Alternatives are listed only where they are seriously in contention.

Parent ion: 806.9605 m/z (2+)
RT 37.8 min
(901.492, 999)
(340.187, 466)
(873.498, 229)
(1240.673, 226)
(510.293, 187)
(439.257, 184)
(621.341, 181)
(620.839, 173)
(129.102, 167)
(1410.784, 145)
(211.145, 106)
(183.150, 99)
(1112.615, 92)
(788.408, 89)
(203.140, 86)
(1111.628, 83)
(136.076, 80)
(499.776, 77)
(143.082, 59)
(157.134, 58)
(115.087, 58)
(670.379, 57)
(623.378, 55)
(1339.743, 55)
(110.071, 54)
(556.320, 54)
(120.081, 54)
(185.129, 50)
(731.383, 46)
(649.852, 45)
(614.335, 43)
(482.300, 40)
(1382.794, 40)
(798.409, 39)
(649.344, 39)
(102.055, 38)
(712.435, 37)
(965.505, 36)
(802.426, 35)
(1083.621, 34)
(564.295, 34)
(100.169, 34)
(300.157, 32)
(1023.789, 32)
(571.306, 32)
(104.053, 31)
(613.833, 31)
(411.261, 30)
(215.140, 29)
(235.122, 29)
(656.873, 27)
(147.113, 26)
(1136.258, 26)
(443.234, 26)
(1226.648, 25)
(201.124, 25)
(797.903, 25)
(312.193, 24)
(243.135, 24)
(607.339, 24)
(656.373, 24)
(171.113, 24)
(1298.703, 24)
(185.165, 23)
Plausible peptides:
1. VFRDNVGIPIEVAIA	almost certain
Modified residues: none
Chemical formula: C74H121N19O21
Calculated monoisotopic mass: 1611.8984 Da
Precursor mass error: +5.0 ppm
Source protein: Archaeal glutamate synthase [NADPH] (gltB, Q6M137)
Location: 356-370
Peptide ends: one end was not made by the enzyme
Stretches of unproven order: V1-V6, I14-A15
Fragment matches:
102.055: E immonium
120.081: F immonium
171.113: GI internal
183.150: IP-CO internal
185.129: y2-H2O
203.140: y2
211.145: IP internal
215.140: IE-CO internal
243.135: IE internal
300.157: EVA internal
340.187: PIE internal
439.257: PIEV internal
499.776: b9++
510.293: PIEVA internal
556.320: b10++
620.839: b11++
621.341: b11++ isotope
623.378: PIEVAI internal
670.379: b12++
731.383: b6
788.408: b7
873.498: a8
901.492: b8
1111.628: b10
1240.673: b11
1339.743: b12
1410.784: b13

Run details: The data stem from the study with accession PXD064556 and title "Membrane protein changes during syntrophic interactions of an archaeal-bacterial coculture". Organisms in this study: Nitratidesulfovibrio vulgaris str. Hildenborough and Methanococcus maripaludis S2. Experimental condition: treatment: monoculture; material: whole cells; medium: CCMA medium, anaerobic, 37 °C; time: stationary phase. The digestion used trypsin. MS/MS on Orbitrap Exploris 480, fragmentation by HCD.